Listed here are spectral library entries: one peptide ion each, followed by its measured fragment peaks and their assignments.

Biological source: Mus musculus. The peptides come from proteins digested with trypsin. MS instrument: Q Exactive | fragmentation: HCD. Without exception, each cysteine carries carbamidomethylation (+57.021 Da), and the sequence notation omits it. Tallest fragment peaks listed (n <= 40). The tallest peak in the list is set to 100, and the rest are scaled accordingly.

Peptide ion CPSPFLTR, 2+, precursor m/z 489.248
72.082[30]
74.061[42] <immonium T>
75.056[7]
84.045[22]
84.082[20]
86.097[100] <immonium L/I>
101.072[16]
102.056[13]
110.072[25]
112.087[16] <immonium R-NH3>
116.071[10]
119.082[16]
120.081[29] <immonium F>
129.102[32]
130.087[10]
133.043[14] <a1>
136.076[22]
141.103[8]
143.118[7]
147.113[15]
157.098[11]
158.094[7] <y1-NH3>
175.119[38] <y1>
185.092[12]
199.181[11]
258.145[21]
272.172[9]
317.190[14] <y5^2>
345.125[10] <b3>
453.201[8]
467.875[14]
473.552[21]
473.885[16]
482.557[8]
487.462[12]
536.320[10] <y4>
558.247[12]
633.368[25] <y5>
720.399[16] <y6>
817.456[9] <y7>
Posterior probability: 99%

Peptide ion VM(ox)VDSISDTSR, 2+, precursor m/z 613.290
86.097[35] <immonium L/I>
101.071[5]
110.072[14]
120.081[6]
129.102[13]
130.087[5]
136.076[9]
143.117[10]
158.092[5] <y1-NH3>
166.086[100]
173.128[5] <SI-CO internal>
175.119[23] <y1>
183.113[12] <b2-CH4SO>
199.108[5]
199.180[9]
201.123[18] <SI internal>
219.117[11] <a2>
225.087[4]
227.101[8]
229.118[39]
230.085[18]
247.111[45] <b2>
342.202[9]
346.179[5] <b3>
362.138[4] <M(ox)VD internal>
363.198[19] <y3>
474.244[9]
565.257[14] <y5>
581.290[9] <prec-CH4SO^2>
595.315[5]
678.338[7] <y6>
703.312[8]
765.373[27] <y7>
774.348[27]
779.422[5]
880.399[29] <y8>
887.428[14]
979.466[44] <y9>
981.466[5]
1000.508[9]
Posterior probability: 99%

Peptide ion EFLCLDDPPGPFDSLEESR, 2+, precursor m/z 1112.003
178.201[6]
246.127[12] <LC-CO internal>
249.122[15] <a2>
262.151[13] <y2>
274.122[23] <LC internal>
277.119[28] <b2>
389.150[13] <CLD internal>
391.195[8] <y3>
441.207[9]
504.174[12] <CLDD internal>
520.240[11] <y4>
665.815[31] <y12^2>
666.317[41] <y12^2 isotope>
720.356[36] <y6>
1079.486[14] <y9>
1136.525[39] <y10>
1233.570[32] <y11>
1312.602[17] <y12-H2O>
1313.584[13] <y12-NH3>
1330.628[100] <y12>
1533.243[14]
2010.901[10]
2070.621[10]
2160.346[12]
Posterior probability: 99%

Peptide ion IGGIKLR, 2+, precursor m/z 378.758
69.071[4]
70.066[42]
72.082[48]
84.045[4]
84.081[25] <immonium K-NH3>
86.097[100] <immonium L/I>
88.040[6]
102.056[5]
110.072[20]
115.087[4]
120.081[12]
129.102[20]
130.087[7]
136.076[11]
143.118[5] <a2>
147.113[11]
157.133[4]
158.093[3] <y1-NH3>
169.133[3]
175.119[22] <y1>
183.113[4]
185.081[3]
185.129[3]
185.165[4]
197.129[3]
200.139[5] <a3>
209.141[5]
218.150[5]
228.134[8] <b3>
237.135[6]
274.187[9]
292.200[4]
297.192[3]
320.196[5]
332.195[13]
387.269[4]
416.297[6] <y3>
486.341[5]
529.384[8] <y4>
643.426[10] <y6>
Posterior probability: 85%